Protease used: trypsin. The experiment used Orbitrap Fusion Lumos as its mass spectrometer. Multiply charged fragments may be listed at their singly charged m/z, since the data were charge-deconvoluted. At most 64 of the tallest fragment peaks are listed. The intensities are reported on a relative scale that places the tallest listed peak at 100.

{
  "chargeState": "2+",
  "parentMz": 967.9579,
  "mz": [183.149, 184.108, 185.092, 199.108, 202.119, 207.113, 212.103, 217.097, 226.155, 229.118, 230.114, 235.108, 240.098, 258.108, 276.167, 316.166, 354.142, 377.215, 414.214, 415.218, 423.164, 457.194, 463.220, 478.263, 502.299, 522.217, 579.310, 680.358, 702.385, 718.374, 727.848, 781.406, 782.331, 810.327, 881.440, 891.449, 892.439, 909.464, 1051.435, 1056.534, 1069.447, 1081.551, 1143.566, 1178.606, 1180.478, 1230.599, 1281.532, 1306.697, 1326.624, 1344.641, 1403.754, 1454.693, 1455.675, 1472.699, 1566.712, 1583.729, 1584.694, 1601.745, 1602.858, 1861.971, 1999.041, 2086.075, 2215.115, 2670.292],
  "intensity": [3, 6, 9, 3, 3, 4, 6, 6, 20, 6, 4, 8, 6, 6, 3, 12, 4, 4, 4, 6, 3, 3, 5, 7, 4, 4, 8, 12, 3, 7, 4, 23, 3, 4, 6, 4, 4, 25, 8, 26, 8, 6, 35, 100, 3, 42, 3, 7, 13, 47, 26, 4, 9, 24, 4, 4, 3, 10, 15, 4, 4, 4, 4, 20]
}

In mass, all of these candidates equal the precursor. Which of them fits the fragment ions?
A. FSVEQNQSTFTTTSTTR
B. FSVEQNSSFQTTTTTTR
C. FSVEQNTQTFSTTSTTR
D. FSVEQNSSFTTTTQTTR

Choice B, FSVEQNSSFQTTTTTTR. Matched b and y ions: 8 for A, 15 for B, 8 for C and 11 for D.

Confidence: near certain
Ion assignments: int. QT-CO at 202.119; a_2 at 207.113; int. QT-H2O at 212.103; b_2-H2O at 217.097; int. VE at 229.118; int. QT at 230.114; b_2 at 235.108; int. EQ-H2O at 240.098; int. EQ at 258.108; y_2 at 276.167; b_3-H2O at 316.166; y_3 at 377.215; b_4 at 463.220; y_4 at 478.263; y_5 at 579.310; y_6 at 680.358; y_13-H2O 2+ at 727.848; y_7 at 781.406; y_8-H2O at 891.449; y_8-NH3 at 892.439; y_8 at 909.464; y_9 at 1056.534; y_10 at 1143.566; y_11 at 1230.599; y_12-H2O at 1326.624; y_12 at 1344.641; y_13-H2O at 1454.693; y_13-NH3 at 1455.675; y_13 at 1472.699; y_14-H2O at 1583.729; y_14 at 1601.745